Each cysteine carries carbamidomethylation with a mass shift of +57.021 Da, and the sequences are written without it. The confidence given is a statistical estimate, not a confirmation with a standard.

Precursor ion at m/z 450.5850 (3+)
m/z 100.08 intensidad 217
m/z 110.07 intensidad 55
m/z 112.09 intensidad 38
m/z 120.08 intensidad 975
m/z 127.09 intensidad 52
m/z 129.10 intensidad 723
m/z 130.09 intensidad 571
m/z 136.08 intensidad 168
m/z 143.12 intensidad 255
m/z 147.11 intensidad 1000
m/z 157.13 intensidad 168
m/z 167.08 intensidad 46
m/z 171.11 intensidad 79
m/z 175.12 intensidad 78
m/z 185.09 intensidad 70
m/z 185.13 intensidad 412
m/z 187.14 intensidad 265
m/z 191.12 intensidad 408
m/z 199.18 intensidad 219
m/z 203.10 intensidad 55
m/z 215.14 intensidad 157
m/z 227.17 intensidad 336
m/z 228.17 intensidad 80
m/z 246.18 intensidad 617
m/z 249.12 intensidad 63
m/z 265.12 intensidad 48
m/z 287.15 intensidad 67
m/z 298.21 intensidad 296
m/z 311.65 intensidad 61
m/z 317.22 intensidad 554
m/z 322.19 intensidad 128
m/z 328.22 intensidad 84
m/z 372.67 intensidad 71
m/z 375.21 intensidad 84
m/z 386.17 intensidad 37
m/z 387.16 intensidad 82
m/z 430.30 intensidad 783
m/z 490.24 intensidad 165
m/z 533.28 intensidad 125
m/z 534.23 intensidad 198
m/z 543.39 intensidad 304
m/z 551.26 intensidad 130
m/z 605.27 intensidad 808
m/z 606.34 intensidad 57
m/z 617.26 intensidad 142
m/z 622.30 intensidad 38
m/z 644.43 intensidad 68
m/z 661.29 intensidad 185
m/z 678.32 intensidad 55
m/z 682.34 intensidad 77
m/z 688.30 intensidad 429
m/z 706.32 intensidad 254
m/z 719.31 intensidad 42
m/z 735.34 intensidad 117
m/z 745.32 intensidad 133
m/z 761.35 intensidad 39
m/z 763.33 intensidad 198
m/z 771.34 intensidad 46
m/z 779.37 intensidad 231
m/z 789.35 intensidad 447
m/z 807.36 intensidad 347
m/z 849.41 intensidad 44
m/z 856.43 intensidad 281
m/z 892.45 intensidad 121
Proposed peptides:
  AFRDDTTILAVK - 0.99
Chemical formula: C60H100N16O19; Precursor error: -1.4 ppm; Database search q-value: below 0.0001; Protein match: PPM-type phosphatase domain-containing protein (HMPREF9195_01702, A0AA87NLA9); Position in protein: 476-487; Neutral mass: 1348.733 Da
Identified fragments:
y1	147.11
y2	246.18
y3	317.22
y4	430.30
y5	543.39
y6	644.43
b3	375.21
b4	490.24
b5	605.27
b6	706.32
b7	807.36
y1-18	129.10
y1-17	130.09
y2-18	228.17
b6-18	688.30
b7-18	789.35
a2	191.12
a6	678.32
a7	779.37
AV-28 internal	143.12
LA-28 internal	157.13
AV internal	171.11
TT-18 internal	185.09
LA internal	185.13
TI-28 internal	187.14
IL-28 internal	199.18
TT internal	203.10
TI internal	215.14
IL internal	227.17
ILA internal	298.21
TIL internal	328.22
RDD internal	387.16
FRDD internal	534.23
immonium R-17	112.09
immonium F	120.08

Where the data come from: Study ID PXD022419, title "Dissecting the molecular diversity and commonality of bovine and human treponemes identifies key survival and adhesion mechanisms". The sample: material: cell pellet. Peptides were generated by digestion with trypsin. Mass spectrometer used: Q Exactive.